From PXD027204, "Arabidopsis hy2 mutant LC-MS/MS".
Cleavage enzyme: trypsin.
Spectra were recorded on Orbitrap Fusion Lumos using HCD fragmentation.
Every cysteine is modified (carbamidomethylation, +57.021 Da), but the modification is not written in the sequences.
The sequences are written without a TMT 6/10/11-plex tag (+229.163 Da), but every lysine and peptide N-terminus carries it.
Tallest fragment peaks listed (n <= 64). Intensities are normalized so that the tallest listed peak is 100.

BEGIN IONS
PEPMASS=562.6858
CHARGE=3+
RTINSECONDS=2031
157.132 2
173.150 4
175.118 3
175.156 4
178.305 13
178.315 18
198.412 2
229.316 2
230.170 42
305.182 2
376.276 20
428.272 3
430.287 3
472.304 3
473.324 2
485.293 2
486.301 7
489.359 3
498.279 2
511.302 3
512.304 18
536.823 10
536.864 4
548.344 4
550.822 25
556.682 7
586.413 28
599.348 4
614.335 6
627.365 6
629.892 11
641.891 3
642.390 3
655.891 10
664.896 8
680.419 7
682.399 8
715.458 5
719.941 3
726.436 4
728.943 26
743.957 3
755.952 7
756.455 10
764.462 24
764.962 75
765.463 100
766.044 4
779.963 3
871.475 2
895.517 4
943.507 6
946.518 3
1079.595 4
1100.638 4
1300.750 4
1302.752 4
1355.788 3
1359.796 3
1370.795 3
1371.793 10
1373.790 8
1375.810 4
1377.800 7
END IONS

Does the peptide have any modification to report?
No modification to report.

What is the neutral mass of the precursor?
1685.036 Da. Working: subtract the proton mass 1.00728 from the m/z, then multiply by 3.

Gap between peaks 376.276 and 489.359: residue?
The spacing of 113.083 matches leucine or isoleucine (L/I), whose residue mass is 113.084.

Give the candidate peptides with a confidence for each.
PTGEKEPLK
Reliability: high, 99%

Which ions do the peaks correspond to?
cleaved tag (230.170) | y1 (376.276) | b2 (428.272) | b3 (485.293) | b5^2 (486.301) | y2 (489.359) | y5^2 (536.864) | b6^2 (550.822) | p-18^3 (556.682) | y3 (586.413) | b7^2 (599.348) | b4 (614.335) | y7^2 (629.892) | b8^2 (655.891) | y8^2 (680.419) | y4 (715.458) | b6 (1100.638)

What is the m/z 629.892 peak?
Ion y7^2 is the peak at m/z 629.892: the last 7 residues (GEKEPLK), charge 2+.

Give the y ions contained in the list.
y1, y2, y3, y4, y5, y7 and y8.

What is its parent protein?
Uncharacterized protein (AXX17_At3g46660, A0A384KXG3), residues 49 to 57; it is shared, with other genes numbering 2.